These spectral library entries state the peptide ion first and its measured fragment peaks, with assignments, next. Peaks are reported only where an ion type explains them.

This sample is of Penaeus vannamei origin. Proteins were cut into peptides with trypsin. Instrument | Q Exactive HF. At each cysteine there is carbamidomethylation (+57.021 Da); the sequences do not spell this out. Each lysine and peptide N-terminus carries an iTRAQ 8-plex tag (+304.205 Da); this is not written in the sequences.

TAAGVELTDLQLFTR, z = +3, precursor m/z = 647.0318
(605.354 100) <b4>
(833.464 67) <b6>
(704.423 51) <b5>
(777.459 45) <y6>
(175.119 45) <y1>
(993.537 40) <y8>
(892.489 39) <y7>
(102.055 35) <immonium E>
(536.319 34) <y4>
(548.331 30) <b3>
(664.379 26) <y5>
(305.209 26) <cleaved tag>
(423.237 25) <y3>
(477.296 23) <b2>
(312.156 19) <internal-LTD-18>
(276.167 17) <y2>
(731.896 17) <y13(2+)>
(1106.628 15) <y9>
(676.424 13) <a5>
(101.071 12) <immonium Q>
(406.257 12) <b1>
(1235.658 11) <y10>
(1162.623 10) <b9>
(946.542 9) <b7>
(805.470 8) <a6>
(330.165 7) <internal-LTD>
(587.336 7) <b4-18>
Probability: 99%

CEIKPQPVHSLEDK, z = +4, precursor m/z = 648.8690
(570.336 100) <b4(2+)>
(110.071 86) <immonium H>
(682.891 64) <b6(2+)>
(451.315 54) <y1>
(780.954 40) <b8(2+)>
(895.502 35) <y5>
(226.118 28) <internal-PQ>
(305.210 25) <cleaved tag>
(695.384 25) <y3>
(808.467 25) <y4>
(566.345 23) <y2>
(516.784 21) <y6(2+)>
(594.282 20) <b2>
(566.657 18) <b9(3+)>
(595.665 17) <b10(3+)>
(644.612 16) <precursor-17(4+)>
(644.366 15) <precursor-18(4+)>
(1032.561 13) <y6>
(707.369 11) <b3>
(225.097 11) <internal-HS>
(465.238 10) <b1>
(614.844 10) <y8(2+)>
(507.778 9) <y6-18(2+)>
(677.368 7) <y3-18>
(727.904 7) <y10(2+) M+1>
(1228.680 7) <y8>
(422.237 7) <internal-PQPV>
(727.397 6) <y10(2+)>
(877.492 5) <y5-18>
(676.373 5) <b12(3+)>
(1139.658 5) <b4>
(731.421 4) <b7(2+)>
(605.842 4) <y8-18(2+)>
(198.123 4) <internal-PQ-28>
Probability: 99%

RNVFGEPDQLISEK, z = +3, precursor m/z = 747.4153
(674.348 100) <b9(2+)>
(610.322 85) <b8(2+)>
(667.391 84) <y3>
(451.315 83) <y1>
(504.281 55) <b6(2+)>
(1007.555 53) <b6>
(780.477 45) <y4>
(341.145 34) <internal-PDQ>
(730.896 27) <b10(2+)>
(580.359 20) <y2>
(101.071 19) <immonium Q>
(1219.631 19) <b8>
(979.564 14) <a6>
(284.125 13) <internal-GEP>
(893.568 12) <y5>
(454.232 9) <internal-PDQL>
(878.511 9) <b5>
(102.055 9) <immonium E>
(552.810 9) <b7(2+)>
(990.534 9) <b6-17>
(1347.688 8) <b9>
(439.759 6) <b5(2+)>
(562.348 6) <y2-18>
Probability: 99%